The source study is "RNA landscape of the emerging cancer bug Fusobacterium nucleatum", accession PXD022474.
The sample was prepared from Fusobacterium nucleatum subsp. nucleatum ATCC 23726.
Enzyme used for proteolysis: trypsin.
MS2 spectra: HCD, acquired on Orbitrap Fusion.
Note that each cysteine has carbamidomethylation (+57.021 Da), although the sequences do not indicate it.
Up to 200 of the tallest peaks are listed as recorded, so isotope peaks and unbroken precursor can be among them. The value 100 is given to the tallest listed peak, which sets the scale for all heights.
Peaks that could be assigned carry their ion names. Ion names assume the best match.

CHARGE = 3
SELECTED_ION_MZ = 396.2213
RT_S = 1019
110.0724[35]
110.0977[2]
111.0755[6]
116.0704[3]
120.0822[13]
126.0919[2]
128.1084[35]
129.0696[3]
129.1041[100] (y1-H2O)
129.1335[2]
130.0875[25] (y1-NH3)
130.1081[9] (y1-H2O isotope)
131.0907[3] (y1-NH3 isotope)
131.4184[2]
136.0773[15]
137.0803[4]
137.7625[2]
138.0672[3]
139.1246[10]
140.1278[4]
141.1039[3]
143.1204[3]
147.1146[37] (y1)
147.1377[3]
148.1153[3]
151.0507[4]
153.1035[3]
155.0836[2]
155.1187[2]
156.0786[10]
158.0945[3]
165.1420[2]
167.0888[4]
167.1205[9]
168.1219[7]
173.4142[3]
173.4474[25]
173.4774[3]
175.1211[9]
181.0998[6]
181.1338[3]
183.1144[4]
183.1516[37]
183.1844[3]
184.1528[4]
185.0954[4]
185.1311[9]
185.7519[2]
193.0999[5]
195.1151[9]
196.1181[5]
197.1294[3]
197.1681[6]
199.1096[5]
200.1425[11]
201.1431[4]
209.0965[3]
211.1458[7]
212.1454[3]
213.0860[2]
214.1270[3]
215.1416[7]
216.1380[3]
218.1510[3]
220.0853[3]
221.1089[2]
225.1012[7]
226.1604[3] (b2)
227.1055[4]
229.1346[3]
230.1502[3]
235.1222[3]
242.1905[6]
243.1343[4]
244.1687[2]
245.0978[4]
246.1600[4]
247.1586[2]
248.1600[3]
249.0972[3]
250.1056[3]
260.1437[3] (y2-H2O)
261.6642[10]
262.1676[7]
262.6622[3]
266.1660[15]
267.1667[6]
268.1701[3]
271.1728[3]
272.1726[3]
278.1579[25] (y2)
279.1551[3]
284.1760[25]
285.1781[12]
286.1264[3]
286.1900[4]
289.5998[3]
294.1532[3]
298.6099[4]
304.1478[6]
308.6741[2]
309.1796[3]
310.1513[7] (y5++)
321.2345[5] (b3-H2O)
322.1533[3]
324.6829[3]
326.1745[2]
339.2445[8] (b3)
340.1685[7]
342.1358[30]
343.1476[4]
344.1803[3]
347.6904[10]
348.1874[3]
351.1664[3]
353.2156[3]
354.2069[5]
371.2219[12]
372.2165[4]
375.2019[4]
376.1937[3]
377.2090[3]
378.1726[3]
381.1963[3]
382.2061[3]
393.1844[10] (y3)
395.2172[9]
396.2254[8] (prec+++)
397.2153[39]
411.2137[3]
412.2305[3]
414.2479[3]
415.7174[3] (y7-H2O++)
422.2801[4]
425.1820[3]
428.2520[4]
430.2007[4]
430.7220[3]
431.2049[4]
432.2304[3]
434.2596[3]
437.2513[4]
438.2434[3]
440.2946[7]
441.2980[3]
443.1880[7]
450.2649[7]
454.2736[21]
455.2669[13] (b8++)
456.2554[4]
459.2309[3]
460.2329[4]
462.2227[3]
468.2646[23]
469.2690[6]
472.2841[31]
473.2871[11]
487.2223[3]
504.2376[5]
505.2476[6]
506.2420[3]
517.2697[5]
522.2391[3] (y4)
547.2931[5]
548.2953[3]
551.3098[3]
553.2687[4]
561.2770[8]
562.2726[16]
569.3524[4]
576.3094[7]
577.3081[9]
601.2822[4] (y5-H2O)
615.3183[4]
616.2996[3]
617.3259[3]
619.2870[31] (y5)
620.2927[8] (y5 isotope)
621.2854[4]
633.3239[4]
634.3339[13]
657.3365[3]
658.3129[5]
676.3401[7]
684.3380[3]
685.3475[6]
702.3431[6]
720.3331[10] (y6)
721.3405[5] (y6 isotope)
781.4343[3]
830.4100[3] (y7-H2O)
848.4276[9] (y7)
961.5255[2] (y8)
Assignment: KPIKTPEDMK, 98%
Modified residues: none
Bond coverage: 8 of 9
Source protein: Bacterial extracellular solute-binding protein, family 7 (HMPREF0397_0438, D5RB53)
Observed mass: 1185.642 Da
Stretches of unproven order: K1-P2